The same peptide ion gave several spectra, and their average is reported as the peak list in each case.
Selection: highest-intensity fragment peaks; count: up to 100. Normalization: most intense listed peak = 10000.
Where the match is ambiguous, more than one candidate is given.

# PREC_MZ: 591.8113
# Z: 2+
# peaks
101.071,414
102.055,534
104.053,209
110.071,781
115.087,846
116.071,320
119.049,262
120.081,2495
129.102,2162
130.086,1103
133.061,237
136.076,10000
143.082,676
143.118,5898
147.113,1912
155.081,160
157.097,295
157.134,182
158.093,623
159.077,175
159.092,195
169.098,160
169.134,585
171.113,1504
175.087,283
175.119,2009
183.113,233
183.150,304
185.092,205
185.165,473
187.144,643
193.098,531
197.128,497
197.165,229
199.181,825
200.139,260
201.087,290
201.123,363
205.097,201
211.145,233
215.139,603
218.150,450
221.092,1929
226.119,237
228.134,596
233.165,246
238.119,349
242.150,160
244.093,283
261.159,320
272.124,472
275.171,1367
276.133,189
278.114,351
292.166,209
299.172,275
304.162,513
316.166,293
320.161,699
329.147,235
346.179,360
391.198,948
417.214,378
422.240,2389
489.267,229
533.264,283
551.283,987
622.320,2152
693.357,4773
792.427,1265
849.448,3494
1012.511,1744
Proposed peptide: GIYGVAAEFGAK, 99%
Theoretical neutral mass: 1181.6081 Da | Share of listed intensity explained: 78% | Backbone bonds with an ion: 10 of 11 | Source protein: Purine nucleoside phosphorylase DeoD-type (deoD, P0ABP8) | Location: 185-196
Annotated peaks:
* 147.113 = y1 +K
* 218.150 = y2 +A
* 275.171 = y3 +G
* 422.240 = y4 +F
* 551.283 = y5 +E
* 622.320 = y6 +A
* 693.357 = y7 +A
* 792.427 = y8 +V
* 849.448 = y9 +G
* 1012.511 = y10 +Y
* 171.113 = b2 +GI
* 391.198 = b4 +YG
* 129.102 = y1-H2O
* 130.086 = y1-NH3
* 200.139 = y2-H2O
* 201.123 = y2-NH3
* 316.166 = b3-H2O
* 143.118 = a2
* 115.087 = internal-AA-CO
* 143.082 = internal-AA
* 157.097 = internal-GV
* 193.098 = internal-YG-CO
* 201.087 = internal-AE
* 205.097 = internal-FG
* 221.092 = internal-YG
* 228.134 = internal-GVA
* 242.150 = internal-VAA
* 272.124 = internal-AAE
* 276.133 = internal-FGA
* 299.172 = internal-GVAA
* 320.161 = internal-YGV
* 102.055 = imm E
* 120.081 = imm F
* 136.076 = imm Y

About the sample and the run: The sample under study is from Escherichia coli. Peptide fragmentation: HCD.